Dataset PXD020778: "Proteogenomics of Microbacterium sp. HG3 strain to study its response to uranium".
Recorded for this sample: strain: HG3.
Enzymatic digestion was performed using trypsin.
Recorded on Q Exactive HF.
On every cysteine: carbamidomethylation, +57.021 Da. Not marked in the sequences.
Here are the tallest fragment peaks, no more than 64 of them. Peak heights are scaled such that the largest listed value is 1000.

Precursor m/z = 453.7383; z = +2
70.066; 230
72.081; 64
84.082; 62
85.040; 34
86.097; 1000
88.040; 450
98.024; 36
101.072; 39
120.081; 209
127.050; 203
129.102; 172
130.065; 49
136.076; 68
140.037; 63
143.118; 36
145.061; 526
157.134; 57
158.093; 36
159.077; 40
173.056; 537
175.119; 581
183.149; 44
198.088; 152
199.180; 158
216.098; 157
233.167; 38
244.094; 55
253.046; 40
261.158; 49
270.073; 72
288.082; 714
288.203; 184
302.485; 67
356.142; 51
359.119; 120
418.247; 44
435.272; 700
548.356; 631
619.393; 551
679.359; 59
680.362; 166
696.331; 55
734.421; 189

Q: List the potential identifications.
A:
* DGDALFLR	99%

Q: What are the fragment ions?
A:
y1: 175.119
y2: 288.203
y3: 435.272
y4: 548.356
y5: 619.393
y6: 734.421
b2: 173.056
b3: 288.082
b4: 359.119
y1-NH3: 158.093
y3-NH3: 418.247
b3-H2O: 270.073
a1: 88.040
a2: 145.061
internal LF-CO: 233.167
internal GDA: 244.094
internal LF: 261.158
Imm-L/I: 86.097
Imm-F: 120.081